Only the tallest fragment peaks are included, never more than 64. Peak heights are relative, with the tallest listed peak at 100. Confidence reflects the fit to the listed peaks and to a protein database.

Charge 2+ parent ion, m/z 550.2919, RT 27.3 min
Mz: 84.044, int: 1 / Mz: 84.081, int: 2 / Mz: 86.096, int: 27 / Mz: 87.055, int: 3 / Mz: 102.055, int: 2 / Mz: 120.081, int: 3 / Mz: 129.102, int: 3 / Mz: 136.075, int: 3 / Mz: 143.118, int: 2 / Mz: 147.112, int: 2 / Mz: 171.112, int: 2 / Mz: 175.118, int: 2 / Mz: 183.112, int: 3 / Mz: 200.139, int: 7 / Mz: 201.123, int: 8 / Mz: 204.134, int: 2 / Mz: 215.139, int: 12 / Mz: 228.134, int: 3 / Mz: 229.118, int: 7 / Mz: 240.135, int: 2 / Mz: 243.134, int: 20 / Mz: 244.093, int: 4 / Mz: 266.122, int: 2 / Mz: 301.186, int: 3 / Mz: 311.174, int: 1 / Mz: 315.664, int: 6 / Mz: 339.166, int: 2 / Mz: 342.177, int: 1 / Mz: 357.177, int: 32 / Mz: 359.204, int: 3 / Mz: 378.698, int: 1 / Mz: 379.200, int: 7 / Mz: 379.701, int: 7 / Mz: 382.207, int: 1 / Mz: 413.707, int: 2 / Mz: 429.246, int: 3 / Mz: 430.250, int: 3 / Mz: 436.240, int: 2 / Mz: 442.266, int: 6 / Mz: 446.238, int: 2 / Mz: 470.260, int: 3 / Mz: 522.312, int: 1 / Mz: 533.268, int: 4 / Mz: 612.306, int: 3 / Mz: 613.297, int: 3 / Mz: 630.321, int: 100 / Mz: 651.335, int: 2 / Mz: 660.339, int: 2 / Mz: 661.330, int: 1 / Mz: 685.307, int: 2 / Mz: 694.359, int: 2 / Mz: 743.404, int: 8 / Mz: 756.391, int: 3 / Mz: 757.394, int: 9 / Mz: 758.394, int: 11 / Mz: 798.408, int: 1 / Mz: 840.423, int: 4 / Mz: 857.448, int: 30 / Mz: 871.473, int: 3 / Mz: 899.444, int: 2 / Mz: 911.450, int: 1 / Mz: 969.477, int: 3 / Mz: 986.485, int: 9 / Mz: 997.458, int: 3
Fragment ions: 175.12 = y1, 359.20 = y3, 446.24 = y4, 533.27 = y5, 630.32 = y6, 315.66 = y6 2+, 743.40 = y7, 857.45 = y8, 986.49 = y9, 243.13 = b2, 357.18 = b3, 470.26 = b4, 342.18 = y3-NH3, 612.31 = y6-H2O, 613.30 = y6-NH3, 840.42 = y8-NH3, 339.17 = b3-H2O, 215.14 = a2, 442.27 = a4, 200.14 = NL-CO internal, 228.13 = NL internal, 244.09 = EN internal, 84.04 = imm(E-H2O), 86.10 = imm(L/I), 87.06 = imm(N), 102.06 = imm(E)
First choice: IENLPSSPSR (0.99)
PTMs: none | Explained intensity: 71% | Cleavages seen: 8 of 9 | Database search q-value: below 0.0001 | Species: Toxoplasma gondii | Neutral mass: 1098.569 Da | Order not fixed by the main ion series: P8-S9

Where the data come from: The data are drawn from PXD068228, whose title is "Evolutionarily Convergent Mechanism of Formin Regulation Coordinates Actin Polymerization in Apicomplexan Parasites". The sample is from Toxoplasma gondii ME49. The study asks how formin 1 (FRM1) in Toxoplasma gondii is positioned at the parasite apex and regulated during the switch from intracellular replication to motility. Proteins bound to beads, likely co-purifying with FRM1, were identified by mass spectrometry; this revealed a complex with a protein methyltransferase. The sample: strain: ME49; extract: in-gel tryptic digest. The protein sample was treated with trypsin for digestion. Data were collected on Orbitrap Eclipse.